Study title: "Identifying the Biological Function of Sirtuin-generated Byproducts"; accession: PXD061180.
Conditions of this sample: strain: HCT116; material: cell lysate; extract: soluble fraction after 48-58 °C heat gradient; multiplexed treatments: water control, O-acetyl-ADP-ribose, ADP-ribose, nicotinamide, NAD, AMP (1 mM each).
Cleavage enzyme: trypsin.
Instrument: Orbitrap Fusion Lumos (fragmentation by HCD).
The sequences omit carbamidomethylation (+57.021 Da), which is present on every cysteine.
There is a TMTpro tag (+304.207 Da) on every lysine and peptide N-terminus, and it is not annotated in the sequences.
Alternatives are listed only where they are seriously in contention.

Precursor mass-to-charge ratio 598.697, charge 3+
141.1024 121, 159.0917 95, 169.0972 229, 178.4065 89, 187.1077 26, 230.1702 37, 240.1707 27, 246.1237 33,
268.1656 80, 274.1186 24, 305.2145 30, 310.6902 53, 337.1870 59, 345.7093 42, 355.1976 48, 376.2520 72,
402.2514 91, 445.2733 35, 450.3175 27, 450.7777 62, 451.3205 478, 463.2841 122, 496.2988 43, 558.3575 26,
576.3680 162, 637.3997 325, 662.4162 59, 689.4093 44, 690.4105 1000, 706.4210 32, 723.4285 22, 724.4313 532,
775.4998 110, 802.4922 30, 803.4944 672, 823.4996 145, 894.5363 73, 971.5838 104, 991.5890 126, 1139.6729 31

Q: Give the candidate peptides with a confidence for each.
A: ASLNLPAVSWK
Posterior probability: 99%

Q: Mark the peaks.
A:
b4 690.4105
b5 803.4944
y3 724.4313
y1 451.3205
y2 637.3997
internal PA 169.0972
b3 576.3680
y4 823.4996
y6 991.5890
b2 463.2841
internal PA-CO 141.1024
a5 775.4998
b7 971.5838
immonium W 159.0917
internal PAV 268.1656
y5 894.5363
b1 376.2520
a4 662.4162
y2-NH3 2+ 310.6902
internal PAVS 355.1976
y6 2+ 496.2988
b2-H2O 445.2733
internal SW-CO 246.1237
y3-H2O 706.4210
b9-H2O 1139.6729
intact tag 305.2145
b3-H2O 558.3575
internal VS 187.1077
internal SW 274.1186

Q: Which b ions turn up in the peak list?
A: b1, b2, b3, b4, b5 and b7.

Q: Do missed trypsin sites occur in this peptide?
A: No.

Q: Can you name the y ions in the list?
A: y1, y2, y3, y4, y5 and y6.